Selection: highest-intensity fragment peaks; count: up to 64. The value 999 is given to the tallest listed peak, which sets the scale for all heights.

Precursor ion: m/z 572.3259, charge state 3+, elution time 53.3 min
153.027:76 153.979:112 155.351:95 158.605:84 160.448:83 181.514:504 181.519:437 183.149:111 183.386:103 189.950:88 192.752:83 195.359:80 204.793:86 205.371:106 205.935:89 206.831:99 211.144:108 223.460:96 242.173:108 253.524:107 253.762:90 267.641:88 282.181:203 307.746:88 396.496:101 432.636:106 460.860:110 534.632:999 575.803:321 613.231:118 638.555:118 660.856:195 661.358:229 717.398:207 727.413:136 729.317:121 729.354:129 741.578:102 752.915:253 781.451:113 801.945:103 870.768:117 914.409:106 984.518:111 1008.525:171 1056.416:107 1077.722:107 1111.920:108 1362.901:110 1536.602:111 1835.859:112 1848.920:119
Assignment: LPALAVAAGSHIYIYR, 90%
Chemical formula: C81H127N21O20 | Calculated monoisotopic mass: 1713.9566 Da | Mass error: -0.4 ppm | Share of listed intensity explained: 37% | Bond coverage: 7 of 15 | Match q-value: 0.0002 | Neutral mass: 1713.956 Da
Labelled peaks:
534.632 y15^3+
575.803 y10^2+
752.915 y14^2+
661.358 y12^2+ isotope
717.398 y13^2+
282.181 b3
660.856 y12^2+
1008.525 y8
727.413 y5
183.149 a2
211.144 b2

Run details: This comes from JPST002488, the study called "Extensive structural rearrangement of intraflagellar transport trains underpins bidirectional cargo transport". The sample originates from Chlamydomonas reinhardtii. Deciliated cilia cross-linked in situ with 1 mM DSSO, acetone precipitated, reduced, alkylated, digested with trypsin/LysC, C18 desalted, fractionated by Superdex 30 size exclusion chromatography; Orbitrap Eclipse LC-MS with FAIMS at several compensation voltages. Experimental condition: strain: CC-4422 (dhc1b-3, mt+); genotype: dhc1b-3 temperature-sensitive dynein-2 heavy chain mutant; material: cilia; treatment: 34 °C for 10 hours, in situ DSSO cross-linking; medium: Tris-acetate-phosphate (TAP); extract: DSSO cross-linked peptides, size exclusion chromatography fraction; fraction: SEC C4. Digestion of the proteins employed trypsin. What were the spectra measured on? Orbitrap Eclipse.